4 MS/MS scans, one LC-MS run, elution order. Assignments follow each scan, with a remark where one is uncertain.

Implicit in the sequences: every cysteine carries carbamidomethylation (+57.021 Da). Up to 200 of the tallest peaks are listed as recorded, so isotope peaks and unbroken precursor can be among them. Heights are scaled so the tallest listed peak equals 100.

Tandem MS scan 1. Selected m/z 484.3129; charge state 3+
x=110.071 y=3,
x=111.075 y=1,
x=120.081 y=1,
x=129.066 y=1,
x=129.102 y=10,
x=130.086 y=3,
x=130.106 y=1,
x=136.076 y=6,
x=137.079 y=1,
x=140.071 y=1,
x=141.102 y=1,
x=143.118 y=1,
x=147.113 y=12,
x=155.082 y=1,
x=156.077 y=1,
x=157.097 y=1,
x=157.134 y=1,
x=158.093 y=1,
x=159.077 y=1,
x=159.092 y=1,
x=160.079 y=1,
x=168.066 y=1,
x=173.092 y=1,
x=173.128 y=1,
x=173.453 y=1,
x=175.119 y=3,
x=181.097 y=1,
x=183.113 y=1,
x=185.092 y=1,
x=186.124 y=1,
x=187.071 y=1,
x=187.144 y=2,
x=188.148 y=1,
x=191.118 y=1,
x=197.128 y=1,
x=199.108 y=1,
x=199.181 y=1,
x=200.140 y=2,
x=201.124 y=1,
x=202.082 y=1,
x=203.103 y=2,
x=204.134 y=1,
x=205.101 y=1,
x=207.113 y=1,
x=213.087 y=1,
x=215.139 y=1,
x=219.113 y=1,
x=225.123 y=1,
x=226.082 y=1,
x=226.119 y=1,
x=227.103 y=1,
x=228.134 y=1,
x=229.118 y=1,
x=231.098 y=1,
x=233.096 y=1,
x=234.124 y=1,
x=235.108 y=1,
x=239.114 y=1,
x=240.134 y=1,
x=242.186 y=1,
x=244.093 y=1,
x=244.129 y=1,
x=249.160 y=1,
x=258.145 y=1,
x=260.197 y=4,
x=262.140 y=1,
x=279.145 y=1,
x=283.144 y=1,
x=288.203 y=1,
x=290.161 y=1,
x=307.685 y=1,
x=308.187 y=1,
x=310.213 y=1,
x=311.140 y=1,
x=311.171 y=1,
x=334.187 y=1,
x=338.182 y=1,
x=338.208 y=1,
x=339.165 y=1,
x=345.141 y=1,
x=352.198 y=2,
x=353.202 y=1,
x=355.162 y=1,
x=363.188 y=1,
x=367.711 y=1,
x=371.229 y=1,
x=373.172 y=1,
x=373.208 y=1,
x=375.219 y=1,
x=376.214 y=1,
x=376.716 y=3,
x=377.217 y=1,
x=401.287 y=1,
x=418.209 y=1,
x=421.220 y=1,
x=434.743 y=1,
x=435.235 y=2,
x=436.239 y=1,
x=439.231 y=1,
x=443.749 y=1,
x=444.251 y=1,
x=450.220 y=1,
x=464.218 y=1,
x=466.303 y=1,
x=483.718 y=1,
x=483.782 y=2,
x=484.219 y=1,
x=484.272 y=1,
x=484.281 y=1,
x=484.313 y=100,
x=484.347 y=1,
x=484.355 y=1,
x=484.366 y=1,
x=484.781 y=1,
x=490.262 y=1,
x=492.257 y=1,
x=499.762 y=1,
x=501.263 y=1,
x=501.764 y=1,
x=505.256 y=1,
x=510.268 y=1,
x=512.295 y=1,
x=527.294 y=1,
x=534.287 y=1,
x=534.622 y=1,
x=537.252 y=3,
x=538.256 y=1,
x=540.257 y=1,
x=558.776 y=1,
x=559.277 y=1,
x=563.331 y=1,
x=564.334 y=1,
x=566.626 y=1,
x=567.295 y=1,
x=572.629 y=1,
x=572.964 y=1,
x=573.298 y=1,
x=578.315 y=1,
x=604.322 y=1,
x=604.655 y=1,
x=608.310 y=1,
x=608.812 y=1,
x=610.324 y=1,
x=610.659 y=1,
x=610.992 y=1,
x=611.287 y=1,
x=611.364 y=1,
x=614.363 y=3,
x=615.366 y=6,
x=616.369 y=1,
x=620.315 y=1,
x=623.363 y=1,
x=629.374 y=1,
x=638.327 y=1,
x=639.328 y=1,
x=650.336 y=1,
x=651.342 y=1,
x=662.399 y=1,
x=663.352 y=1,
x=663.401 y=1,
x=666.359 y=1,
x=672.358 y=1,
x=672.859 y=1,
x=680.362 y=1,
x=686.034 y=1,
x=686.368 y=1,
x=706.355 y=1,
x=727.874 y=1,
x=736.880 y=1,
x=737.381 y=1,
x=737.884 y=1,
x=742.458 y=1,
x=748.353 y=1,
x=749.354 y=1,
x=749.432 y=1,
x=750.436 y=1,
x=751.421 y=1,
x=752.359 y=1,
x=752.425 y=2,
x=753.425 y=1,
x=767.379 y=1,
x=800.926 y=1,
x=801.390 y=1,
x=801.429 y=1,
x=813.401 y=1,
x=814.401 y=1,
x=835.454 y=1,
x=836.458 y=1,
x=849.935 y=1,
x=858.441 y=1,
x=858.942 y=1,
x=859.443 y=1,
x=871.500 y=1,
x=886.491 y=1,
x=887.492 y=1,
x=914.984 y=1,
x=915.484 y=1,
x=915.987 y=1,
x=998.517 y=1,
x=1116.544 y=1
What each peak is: none
Interpretation: unassigned

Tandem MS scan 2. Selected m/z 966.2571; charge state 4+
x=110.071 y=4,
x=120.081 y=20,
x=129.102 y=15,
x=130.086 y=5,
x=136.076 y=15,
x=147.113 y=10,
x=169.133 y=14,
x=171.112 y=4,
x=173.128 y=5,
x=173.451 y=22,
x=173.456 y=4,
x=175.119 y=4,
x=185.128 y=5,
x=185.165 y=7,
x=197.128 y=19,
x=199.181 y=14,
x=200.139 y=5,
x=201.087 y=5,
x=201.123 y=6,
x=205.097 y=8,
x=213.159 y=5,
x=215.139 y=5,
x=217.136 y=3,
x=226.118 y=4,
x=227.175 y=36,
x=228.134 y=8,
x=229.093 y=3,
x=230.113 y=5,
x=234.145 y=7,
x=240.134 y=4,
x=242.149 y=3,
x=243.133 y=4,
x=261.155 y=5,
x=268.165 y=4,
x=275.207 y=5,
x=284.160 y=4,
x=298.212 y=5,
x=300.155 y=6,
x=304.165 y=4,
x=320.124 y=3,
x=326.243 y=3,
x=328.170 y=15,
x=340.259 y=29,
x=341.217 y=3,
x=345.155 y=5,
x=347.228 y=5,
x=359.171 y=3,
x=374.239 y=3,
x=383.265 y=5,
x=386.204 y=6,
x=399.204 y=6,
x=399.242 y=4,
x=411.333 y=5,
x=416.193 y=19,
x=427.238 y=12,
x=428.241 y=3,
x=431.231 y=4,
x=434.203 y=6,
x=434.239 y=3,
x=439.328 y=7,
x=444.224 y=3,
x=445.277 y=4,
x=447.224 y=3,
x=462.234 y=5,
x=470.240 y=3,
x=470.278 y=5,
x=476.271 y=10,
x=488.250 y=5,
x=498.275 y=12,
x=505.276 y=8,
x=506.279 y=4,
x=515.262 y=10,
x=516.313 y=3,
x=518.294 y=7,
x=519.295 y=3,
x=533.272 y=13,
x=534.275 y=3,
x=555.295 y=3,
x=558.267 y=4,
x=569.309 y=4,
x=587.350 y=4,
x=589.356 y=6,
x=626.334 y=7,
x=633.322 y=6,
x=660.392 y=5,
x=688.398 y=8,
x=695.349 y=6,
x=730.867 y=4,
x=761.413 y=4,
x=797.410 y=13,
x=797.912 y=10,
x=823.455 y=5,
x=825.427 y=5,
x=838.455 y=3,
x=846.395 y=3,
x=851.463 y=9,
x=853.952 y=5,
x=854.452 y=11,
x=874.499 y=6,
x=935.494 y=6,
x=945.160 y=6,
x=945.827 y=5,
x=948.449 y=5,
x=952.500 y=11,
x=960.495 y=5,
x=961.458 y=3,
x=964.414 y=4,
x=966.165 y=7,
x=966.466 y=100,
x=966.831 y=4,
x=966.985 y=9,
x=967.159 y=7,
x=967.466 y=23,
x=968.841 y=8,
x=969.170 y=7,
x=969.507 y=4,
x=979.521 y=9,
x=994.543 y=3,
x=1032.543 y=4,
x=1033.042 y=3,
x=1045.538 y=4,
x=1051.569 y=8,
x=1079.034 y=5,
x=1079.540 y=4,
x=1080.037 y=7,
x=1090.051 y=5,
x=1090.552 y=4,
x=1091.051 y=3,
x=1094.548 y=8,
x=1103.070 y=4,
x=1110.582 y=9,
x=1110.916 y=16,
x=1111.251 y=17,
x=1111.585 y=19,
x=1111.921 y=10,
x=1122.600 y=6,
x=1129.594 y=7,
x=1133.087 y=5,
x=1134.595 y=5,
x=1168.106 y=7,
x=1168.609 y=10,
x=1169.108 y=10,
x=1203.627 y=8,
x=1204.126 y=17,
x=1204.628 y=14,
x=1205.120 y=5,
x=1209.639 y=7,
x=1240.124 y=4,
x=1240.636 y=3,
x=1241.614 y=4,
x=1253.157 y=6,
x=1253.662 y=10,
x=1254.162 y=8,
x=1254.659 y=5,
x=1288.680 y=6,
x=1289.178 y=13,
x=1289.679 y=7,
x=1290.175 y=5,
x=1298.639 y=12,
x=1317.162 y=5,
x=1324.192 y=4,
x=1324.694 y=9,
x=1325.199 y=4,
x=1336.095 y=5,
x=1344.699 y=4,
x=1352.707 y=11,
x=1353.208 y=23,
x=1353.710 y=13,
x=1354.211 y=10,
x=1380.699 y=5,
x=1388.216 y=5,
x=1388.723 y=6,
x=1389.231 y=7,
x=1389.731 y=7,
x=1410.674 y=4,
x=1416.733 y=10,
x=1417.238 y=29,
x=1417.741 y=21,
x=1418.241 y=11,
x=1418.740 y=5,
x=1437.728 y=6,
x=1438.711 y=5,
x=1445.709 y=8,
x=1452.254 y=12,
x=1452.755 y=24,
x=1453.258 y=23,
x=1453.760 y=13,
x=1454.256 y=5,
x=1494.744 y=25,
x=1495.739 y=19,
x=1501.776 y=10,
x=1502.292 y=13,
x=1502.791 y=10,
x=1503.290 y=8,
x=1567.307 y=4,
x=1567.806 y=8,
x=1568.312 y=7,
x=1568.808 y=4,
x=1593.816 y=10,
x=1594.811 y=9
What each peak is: none
Interpretation: none found

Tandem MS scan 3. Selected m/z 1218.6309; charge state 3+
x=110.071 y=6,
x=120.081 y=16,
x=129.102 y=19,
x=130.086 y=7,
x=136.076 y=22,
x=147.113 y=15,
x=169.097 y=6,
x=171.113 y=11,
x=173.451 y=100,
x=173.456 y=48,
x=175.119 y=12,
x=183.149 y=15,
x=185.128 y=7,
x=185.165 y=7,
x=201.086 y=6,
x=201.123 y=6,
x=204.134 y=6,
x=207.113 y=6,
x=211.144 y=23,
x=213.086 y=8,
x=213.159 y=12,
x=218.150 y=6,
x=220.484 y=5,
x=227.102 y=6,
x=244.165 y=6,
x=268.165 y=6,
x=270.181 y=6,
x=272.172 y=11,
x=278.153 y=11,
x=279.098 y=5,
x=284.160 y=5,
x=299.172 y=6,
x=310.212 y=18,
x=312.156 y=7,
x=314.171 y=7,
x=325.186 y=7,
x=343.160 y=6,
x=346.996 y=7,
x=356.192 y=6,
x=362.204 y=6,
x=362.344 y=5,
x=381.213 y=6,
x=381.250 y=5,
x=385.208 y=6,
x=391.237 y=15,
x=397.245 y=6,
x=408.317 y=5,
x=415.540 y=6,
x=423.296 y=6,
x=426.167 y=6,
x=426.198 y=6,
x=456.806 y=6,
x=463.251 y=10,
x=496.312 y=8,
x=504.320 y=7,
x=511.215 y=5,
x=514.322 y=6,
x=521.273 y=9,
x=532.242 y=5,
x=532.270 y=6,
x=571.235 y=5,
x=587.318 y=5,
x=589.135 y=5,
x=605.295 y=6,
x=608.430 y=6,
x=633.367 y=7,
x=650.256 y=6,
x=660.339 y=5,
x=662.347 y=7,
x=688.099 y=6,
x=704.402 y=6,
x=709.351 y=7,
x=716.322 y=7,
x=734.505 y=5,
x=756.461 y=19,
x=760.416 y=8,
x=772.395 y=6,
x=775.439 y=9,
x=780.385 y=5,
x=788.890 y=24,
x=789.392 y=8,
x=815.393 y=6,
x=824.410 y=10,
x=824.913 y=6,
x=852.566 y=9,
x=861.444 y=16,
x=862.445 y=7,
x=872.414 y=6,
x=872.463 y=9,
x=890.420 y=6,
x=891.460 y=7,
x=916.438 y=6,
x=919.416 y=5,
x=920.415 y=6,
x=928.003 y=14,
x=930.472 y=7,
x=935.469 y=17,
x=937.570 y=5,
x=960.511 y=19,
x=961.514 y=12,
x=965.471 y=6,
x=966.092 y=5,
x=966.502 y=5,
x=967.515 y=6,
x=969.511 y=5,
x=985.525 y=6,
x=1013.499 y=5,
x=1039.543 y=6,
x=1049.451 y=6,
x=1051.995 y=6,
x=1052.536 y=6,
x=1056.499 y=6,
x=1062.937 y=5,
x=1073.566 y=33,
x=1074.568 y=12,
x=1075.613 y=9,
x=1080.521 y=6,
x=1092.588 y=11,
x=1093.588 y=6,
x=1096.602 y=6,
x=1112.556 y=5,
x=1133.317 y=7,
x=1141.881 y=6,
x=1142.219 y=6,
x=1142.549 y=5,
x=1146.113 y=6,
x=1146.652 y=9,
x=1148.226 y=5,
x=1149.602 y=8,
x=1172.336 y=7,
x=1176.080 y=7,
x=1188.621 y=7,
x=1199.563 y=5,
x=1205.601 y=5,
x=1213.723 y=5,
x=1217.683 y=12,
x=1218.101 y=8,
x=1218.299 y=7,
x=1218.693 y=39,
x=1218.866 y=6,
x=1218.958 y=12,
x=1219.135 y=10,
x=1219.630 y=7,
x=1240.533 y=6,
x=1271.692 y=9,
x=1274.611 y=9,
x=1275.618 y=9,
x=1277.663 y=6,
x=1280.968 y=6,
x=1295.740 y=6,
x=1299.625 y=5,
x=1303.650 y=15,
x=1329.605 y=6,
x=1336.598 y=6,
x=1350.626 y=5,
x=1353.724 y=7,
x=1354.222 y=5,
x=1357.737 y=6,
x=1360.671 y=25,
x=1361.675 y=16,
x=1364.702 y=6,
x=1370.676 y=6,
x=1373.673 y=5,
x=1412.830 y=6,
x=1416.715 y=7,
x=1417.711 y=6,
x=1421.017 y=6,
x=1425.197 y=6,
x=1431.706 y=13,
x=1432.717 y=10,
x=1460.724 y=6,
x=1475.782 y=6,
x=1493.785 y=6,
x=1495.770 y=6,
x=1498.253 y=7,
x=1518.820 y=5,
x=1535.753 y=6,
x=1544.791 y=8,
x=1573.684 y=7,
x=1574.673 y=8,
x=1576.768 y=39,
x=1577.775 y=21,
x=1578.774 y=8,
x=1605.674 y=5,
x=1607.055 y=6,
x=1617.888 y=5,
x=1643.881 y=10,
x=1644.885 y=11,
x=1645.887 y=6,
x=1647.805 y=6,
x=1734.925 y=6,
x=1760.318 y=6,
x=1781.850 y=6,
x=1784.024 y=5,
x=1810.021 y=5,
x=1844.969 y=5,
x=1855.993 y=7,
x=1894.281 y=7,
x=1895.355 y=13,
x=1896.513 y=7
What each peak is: none
Interpretation: unidentified

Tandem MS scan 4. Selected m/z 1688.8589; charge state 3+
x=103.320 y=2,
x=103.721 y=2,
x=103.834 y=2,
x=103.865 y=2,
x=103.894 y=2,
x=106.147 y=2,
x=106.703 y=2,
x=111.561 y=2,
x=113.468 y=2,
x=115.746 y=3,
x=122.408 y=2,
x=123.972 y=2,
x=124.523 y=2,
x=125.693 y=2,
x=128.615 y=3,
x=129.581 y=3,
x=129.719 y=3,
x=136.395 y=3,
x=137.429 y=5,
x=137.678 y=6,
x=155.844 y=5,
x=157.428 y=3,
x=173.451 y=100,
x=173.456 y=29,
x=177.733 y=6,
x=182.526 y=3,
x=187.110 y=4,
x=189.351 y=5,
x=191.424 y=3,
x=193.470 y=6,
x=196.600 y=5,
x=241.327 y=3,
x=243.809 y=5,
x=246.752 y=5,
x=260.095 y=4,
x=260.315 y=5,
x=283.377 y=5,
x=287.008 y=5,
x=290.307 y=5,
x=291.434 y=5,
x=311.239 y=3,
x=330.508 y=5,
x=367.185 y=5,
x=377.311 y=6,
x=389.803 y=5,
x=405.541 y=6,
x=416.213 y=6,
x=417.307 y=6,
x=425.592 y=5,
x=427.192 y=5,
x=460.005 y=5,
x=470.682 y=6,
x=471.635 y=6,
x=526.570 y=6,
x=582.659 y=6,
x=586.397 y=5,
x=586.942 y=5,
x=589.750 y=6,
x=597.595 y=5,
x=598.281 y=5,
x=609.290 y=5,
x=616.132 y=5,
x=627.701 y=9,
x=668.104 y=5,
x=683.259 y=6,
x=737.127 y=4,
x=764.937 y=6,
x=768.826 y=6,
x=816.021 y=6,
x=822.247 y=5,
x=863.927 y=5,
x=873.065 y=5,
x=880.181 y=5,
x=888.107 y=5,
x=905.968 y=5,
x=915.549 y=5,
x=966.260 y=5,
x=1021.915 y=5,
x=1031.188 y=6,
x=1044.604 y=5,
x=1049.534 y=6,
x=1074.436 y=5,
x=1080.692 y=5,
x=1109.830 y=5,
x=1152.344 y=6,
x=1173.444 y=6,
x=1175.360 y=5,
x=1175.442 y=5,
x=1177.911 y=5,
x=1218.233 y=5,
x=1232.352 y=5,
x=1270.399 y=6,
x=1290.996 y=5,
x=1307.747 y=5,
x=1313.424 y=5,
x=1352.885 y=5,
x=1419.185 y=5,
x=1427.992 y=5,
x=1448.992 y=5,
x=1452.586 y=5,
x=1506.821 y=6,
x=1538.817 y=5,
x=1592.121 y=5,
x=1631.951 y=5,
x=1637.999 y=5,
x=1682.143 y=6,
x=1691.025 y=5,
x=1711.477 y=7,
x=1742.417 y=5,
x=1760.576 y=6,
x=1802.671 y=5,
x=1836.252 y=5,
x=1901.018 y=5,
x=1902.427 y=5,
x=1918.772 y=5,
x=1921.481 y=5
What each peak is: none
Interpretation: unknown

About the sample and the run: Organisms in this study: Sulfurospirillum multivorans and Sulfurospirillum cavolei NBRC 109482. Conditions of this sample: material: cells; extract: crude extract, short SDS gel cleanup. Enzyme used for proteolysis: trypsin. The mass spectrometer used was Orbitrap Fusion, with HCD as the fragmentation method.